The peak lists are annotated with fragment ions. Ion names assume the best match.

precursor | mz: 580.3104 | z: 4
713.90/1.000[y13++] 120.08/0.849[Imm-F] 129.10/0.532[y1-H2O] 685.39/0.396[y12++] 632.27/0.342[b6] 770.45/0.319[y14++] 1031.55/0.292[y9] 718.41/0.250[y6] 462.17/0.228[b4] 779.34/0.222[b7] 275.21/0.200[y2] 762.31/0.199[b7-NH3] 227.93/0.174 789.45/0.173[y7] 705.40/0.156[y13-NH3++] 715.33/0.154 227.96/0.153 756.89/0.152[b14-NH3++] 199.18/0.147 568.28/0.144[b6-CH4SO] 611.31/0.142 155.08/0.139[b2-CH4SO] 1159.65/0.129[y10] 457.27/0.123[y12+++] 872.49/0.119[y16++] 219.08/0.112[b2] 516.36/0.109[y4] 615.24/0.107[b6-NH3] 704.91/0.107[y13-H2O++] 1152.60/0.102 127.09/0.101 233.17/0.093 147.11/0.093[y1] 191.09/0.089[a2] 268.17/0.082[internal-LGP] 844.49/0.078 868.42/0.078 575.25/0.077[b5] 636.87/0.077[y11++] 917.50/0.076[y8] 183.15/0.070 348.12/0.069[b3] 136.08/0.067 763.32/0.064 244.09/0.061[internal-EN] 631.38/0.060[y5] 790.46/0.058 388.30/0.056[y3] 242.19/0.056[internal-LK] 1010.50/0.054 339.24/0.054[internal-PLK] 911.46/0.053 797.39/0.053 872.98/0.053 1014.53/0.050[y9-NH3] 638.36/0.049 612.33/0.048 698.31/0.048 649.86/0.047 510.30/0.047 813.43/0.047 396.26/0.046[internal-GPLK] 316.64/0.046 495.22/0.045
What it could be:
  M[Oxidation]AENLGFLGPLKNQASDQIKK: high
Modifications: oxidation on M1
Elemental formula: C101H168N28O32S
Monoisotopic mass: 2317.2100 Da
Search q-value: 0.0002
Precursor neutral mass: 2317.212 Da
Probable second peptide in the scan: LIDADTTAAAWPHMAR (3+), giving y5 (611.31), y6 (797.39), y7 (868.42), y9 (1010.50)

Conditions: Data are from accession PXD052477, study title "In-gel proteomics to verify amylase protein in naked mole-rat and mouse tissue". Species in the dataset: Mus musculus and Heterocephalus glaber. Recorded for this sample: extract: in-gel tryptic digest. The digest was prepared with trypsin. Which instrument and fragmentation? Orbitrap Exploris 480 and HCD.